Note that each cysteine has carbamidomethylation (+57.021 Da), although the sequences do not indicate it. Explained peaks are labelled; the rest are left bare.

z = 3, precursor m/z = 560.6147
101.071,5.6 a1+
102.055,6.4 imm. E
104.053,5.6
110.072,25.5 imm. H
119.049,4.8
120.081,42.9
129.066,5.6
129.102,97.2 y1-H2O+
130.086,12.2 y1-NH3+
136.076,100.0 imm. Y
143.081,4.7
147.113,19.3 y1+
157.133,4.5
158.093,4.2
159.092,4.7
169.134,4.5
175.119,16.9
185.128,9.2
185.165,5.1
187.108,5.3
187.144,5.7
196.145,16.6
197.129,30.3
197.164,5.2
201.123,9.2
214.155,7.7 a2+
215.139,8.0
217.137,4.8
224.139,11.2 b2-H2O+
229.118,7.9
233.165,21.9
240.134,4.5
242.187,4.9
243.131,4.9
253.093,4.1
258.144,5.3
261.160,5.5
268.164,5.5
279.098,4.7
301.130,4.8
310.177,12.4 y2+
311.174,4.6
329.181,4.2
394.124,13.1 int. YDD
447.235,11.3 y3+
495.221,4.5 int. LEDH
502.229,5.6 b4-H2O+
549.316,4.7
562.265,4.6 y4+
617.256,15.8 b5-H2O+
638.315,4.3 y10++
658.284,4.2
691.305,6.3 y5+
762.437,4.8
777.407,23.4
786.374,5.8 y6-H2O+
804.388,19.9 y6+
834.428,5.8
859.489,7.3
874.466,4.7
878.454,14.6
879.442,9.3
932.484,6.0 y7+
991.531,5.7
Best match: QLYDDLKLEDHYK [0.99]
Modified residues: none; Formula: C76H114N18O25; Calculated mass: 1678.8203 Da; Precursor error: +1.2 ppm; Share of listed intensity explained: 52%; Protein: Farnesyl pyrophosphate synthase (fpp, Q92250); Species: Neurospora crassa; Order not fixed by the main ion series: Q1-Y3, D4-L6

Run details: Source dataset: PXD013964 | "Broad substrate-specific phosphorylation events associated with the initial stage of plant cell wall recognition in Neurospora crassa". Taxonomy: Neurospora crassa. Sample details: strain: FGSC 2489; genotype: wild type; medium: Vogel's salts, pre-grown on 2% sucrose; treatment: glucomannodextrins; dose: 2 mM; time: 2 minute. Proteins were digested with trypsin. The data come from Q Exactive.